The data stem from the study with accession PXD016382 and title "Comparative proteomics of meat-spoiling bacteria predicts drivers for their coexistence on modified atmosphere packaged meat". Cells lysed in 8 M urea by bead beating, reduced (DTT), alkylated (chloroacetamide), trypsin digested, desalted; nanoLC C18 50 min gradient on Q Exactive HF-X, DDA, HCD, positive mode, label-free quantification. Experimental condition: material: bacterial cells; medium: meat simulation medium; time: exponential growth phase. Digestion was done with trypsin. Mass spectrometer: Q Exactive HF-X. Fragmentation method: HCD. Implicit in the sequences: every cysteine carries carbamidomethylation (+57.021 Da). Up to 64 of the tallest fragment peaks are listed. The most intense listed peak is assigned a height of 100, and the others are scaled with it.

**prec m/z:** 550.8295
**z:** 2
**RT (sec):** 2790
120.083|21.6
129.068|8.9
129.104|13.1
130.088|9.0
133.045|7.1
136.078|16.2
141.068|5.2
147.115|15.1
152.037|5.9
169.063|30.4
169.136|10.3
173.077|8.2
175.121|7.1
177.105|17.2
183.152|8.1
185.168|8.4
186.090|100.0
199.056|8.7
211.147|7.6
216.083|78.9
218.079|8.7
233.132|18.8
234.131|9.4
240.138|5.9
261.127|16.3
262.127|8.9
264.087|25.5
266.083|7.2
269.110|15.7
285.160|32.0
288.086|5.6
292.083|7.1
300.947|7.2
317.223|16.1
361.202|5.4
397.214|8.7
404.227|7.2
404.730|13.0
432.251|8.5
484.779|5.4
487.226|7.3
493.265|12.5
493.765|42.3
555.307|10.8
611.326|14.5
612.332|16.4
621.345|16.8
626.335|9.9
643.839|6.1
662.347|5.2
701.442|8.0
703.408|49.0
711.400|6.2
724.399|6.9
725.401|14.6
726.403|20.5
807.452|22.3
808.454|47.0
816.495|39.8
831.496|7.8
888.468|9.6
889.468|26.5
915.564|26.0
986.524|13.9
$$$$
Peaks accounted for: y1-H2O (129.104) | y1-NH3 (130.088) | y1 (147.115) | b2-NH3 (169.063) | b2 (186.090) | b3 (285.160) | y3 (317.223) | y4 (432.251) | y7 (703.408) | y8 (816.495) | y9 (915.564)
Best candidate: GQVLGTIDGLK
Reliability: 99%
Other contenders: n/a
Elemental formula: C48H85N13O16
Monoisotopic mass: 1099.6237 Da
Precursor error: +18.8 ppm
Protein: UPF0291 protein BTBSAS_100005 (BTBSAS_100005, A0A1D2LT98)
Location: 41-51
Taxon: Brochothrix thermosphacta
Stretches of unproven order: G1-Q2, G5-I7, G9-L10